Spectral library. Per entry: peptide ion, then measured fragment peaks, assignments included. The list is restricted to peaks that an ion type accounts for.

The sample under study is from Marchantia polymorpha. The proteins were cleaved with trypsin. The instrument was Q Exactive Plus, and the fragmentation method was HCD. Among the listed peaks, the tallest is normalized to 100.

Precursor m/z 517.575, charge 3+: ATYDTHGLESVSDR
110.071 36 immonium H
136.075 72 immonium Y
143.117 20 GL-CO internal
145.097 81 a2
171.113 9 GL internal
173.092 54 b2
175.119 52 y1
239.113 17 TH internal
377.177 30 y3
476.244 15 y4
500.245 60 y9++
550.769 40 y10++
563.277 35 y5
599.276 8 y11-H2O++
608.281 49 y11++
680.806 17 y12-H2O++
689.812 95 y12++
692.318 32 y6
740.336 19 y13++
805.406 20 y7
862.424 100 y8
999.473 10 y9
Match confidence: firm

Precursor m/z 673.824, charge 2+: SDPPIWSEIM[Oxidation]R
104.053 5 immonium M
175.071 3 a2
175.118 4 y1
183.149 5 PI-CO internal
203.065 3 b2
211.144 3 PI internal
308.196 5 PPI internal
397.169 4 b4
492.268 3 y8-CH4SO++
524.267 11 y8++
540.794 42 y9-CH4SO++
572.793 100 y9++
587.315 3 y5-CH4SO
651.309 7 y5
773.394 7 y6-CH4SO
837.390 12 y6
950.476 4 y7
983.524 8 y8-CH4SO
1047.525 12 y8
Match confidence: firm

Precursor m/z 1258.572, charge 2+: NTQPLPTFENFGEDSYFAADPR
101.071 22 immonium Q
175.118 5 y1
183.149 3 PL-CO internal
188.102 2 a2
198.087 4 b2-H2O
211.144 3 PL internal
216.097 6 b2
272.171 100 y2
326.145 9 b3-H2O
339.201 4 QPL internal
344.155 11 b3
387.198 3 y3
424.181 2 b4-NH3
441.207 8 b4
458.236 2 y4
475.219 2 PTFE internal
526.298 2 a5
529.270 5 y5
536.280 2 b5-H2O
537.265 2 b5-NH3
554.291 5 b5
676.339 4 y6
736.328 2 PTFENF internal
926.434 5 y8
981.926 13 y17++
1041.458 3 y9
1086.995 9 y19++
1227.521 7 y11
1374.594 3 y12
1488.636 4 y13
1617.677 3 y14
1764.749 2 y15
1962.852 12 y17
2172.984 3 y19
Match confidence: firm